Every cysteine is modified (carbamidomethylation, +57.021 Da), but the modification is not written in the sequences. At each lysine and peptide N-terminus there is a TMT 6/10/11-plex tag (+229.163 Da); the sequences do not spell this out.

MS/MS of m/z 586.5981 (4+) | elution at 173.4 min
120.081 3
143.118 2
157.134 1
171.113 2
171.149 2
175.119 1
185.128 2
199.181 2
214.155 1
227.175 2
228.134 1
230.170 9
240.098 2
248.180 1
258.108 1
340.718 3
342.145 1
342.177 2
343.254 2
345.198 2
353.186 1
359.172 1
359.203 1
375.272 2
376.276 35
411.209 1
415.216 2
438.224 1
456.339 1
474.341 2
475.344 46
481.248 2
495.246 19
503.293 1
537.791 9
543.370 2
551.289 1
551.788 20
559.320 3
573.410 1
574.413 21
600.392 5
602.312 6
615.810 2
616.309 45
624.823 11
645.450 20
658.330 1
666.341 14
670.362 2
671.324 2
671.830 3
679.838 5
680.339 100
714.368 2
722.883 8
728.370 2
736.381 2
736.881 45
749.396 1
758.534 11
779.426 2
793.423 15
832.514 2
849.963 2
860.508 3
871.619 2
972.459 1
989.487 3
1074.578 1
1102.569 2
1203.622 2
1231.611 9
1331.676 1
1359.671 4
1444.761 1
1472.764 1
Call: DRETSGNLEQLLLAVVK 0.99
PTMs: only the fixed ones
Calculated mass: 2342.3575 Da
Matched intensity: 79%
Backbone bonds with an ion: 12 of 16
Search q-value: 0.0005
Precursor neutral mass: 2342.363 Da
Order taken from the database: R2-G6
Assignments:
143.118: int AV-CO
157.134: int LA-CO
171.113: int AV
185.128: int LA
199.181: int LL-CO
227.175: int LL
228.134: int NL
230.170: whole tag
240.098: int EQ-H2O
258.108: int EQ
345.198: b1
376.276: y1
438.224: b6 2+
475.344: y2
495.246: b7 2+
551.788: b8 2+
574.413: y3
616.309: b9 2+
645.450: y4
671.830: b10-NH3 2+
680.339: b10 2+
714.368: b4-NH3
728.370: b11-NH3 2+
736.881: b11 2+
758.534: y5
793.423: b12 2+
849.963: b13 2+
871.619: y6
972.459: b7-NH3
989.487: b7
1074.578: a8
1102.569: b8
1203.622: a9
1231.611: b9
1331.676: a10
1359.671: b10
1444.761: a11
1472.764: b11

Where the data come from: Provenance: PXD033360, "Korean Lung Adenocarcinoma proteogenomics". Taxonomy: Homo sapiens. The sample: material: lung tissue; clinical group: never-smoker lung adenocarcinoma without EGFR or ALK alteration; extract: tryptic peptides, high-pH reversed-phase fraction, global proteome; fraction: 8. Digestion: trypsin. Spectra from Q Exactive, fragmentation method HCD.